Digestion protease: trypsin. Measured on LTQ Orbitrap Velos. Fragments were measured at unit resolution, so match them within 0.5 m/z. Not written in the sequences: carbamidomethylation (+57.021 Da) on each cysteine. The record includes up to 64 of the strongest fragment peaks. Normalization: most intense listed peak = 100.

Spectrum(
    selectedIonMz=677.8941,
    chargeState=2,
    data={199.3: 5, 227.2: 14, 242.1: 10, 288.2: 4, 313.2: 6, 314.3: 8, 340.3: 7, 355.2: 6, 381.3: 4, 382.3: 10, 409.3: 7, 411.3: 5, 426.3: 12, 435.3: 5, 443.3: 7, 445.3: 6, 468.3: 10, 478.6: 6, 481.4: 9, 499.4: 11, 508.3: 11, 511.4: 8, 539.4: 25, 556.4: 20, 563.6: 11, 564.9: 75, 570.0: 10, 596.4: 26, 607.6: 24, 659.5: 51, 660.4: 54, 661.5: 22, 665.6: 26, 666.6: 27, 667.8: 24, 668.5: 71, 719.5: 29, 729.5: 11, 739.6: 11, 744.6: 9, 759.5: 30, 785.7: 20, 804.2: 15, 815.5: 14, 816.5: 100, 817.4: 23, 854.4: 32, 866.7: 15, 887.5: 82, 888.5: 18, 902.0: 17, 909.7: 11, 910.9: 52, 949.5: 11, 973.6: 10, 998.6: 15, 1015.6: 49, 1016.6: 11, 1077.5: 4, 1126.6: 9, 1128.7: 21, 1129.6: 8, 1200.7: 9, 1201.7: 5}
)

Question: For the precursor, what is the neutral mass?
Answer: Neutral mass: 1353.774 Da; formula: (m/z − 1.00728) × 2.

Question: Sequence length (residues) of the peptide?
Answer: 12 residues.

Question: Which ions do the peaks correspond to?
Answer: y3+ (382.3); y4+ (481.4); y7+ (816.5); y8+ (887.5); y9+ (1015.6); y9++ (508.3); y10+ (1128.7); y10++ (564.9); b2+ (227.2); b3+ (340.3); b4+ (468.3); b5+ (539.4); b9+ (973.6); b11+ (1200.7); y8-H2O++ (435.3); y9-NH3+ (998.6); a2+ (199.3); a5+ (511.4); y5+ or b6+ (596.4); b7+ or y6+ (759.5); precursor-H2O++ (668.5); y7+ iso1 (817.4); y8+ iso1 (888.5); y9+ iso1 (1016.6); y10+ iso1 (1129.6); b11+ iso1 (1201.7)

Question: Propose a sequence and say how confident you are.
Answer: LLIQAGYDVNIK(+8)
Confidence in the match: secure, 99%

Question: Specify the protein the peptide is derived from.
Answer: Protein phosphatase 1 regulatory subunit 12A (PPP1R12A, O14974), residues 217 to 228.

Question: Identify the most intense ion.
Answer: Ion y7+ is the peak at m/z 816.5: the last 7 residues (GYDVNIK), charge 1+.

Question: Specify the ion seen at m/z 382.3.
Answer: m/z 382.3 is labelled y3+, which refers to the last 3 residues (NIK), charge 1+.